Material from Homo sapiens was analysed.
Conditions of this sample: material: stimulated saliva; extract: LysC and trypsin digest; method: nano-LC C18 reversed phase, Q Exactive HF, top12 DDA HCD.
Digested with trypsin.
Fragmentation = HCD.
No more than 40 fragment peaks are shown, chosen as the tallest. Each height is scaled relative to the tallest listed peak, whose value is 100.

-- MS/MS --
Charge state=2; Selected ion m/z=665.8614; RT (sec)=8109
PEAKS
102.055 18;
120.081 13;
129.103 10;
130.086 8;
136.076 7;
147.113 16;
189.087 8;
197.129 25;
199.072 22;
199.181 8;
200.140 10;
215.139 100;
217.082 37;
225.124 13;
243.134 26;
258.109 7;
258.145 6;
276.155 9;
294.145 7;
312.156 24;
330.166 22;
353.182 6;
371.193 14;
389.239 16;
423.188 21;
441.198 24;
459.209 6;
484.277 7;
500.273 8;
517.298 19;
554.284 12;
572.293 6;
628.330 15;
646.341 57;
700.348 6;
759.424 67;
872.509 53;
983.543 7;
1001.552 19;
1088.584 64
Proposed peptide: ELSELIEQLQ(deam)K [0.99]
Mods: deamidation on Q10
Chemical formula: C58H99N13O22
Calculated monoisotopic mass: 1329.7028 Da
Intensity explained: 88%
From protein: Periplakin (PPL, O60437)
Residues: 26-36
Observed mass: 1329.708 Da
What each peak is: 102.055 = a1, 129.103 = y1-H2O, 130.086 = y1-NH3, 147.113 = y1, 189.087 = internal SE-CO, 199.072 = internal SE-H2O, 215.139 = a2, 217.082 = internal SE, 225.124 = b2-H2O, 243.134 = b2, 258.109 = internal EQ, 258.145 = y2-H2O, 276.155 = y2, 312.156 = b3-H2O, 330.166 = b3, 353.182 = internal IEQ-H2O, 371.193 = internal IEQ, 389.239 = y3, 441.198 = b4-H2O, 459.209 = b4, 484.277 = internal LIEQ, 500.273 = y4-NH3, 517.298 = y4, 554.284 = b5-H2O, 572.293 = b5, 628.330 = y5-H2O, 646.341 = y5, 759.424 = y6, 872.509 = y7, 983.543 = y8-H2O, 1001.552 = y8, 1088.584 = y9